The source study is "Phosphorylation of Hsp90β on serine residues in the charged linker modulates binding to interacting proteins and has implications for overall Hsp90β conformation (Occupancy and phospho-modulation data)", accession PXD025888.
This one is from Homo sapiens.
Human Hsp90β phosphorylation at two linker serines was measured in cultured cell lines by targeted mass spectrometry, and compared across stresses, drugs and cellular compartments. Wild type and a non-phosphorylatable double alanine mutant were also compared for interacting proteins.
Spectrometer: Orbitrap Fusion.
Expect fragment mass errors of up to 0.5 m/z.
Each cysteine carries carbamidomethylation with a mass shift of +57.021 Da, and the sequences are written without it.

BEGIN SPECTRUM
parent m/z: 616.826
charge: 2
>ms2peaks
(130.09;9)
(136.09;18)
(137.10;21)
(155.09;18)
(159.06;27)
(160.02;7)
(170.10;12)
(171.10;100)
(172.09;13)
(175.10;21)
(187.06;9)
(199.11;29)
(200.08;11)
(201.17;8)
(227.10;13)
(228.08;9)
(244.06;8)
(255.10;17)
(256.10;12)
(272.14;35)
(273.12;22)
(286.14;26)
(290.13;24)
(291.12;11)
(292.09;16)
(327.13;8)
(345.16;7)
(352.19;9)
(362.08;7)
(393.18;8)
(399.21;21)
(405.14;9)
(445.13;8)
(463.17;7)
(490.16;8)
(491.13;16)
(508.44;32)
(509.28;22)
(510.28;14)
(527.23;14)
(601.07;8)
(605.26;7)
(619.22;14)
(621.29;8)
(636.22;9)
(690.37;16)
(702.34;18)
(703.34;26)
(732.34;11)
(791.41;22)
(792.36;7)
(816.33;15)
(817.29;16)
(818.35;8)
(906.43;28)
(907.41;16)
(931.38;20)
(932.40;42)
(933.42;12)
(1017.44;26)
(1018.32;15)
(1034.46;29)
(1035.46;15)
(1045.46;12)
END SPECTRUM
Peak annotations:
y1 155.09
y2 286.14
y3 399.21
y4 527.23
y5 690.37
y6 791.41
y7 906.43
y8 1034.46
b2 199.11
b3 327.13
y1-18 137.10
y8-17 1017.44
b7-18 816.33
b7-17 817.29
a2 171.10
immonium Y 136.09
y6+i 792.36
b7-17+i 818.35
y7+i 907.41
y8-17+i 1018.32
y8+i 1035.46
Peptide: VVQDTYQIMK(+8) 0.99
PTMs: a heavy SILAC label on K10 | Elemental formula: C48[13C]6H89N11[15N]2O17S | Theoretical neutral mass: 1231.6362 Da | Bonds covered: 8 of 9 | Protein: Hepatocyte growth factor-regulated tyrosine kinase substrate (HGS, O14964) | Position in protein: 127-136 | Neutral mass: 1231.637 Da | Stretches of unproven order: none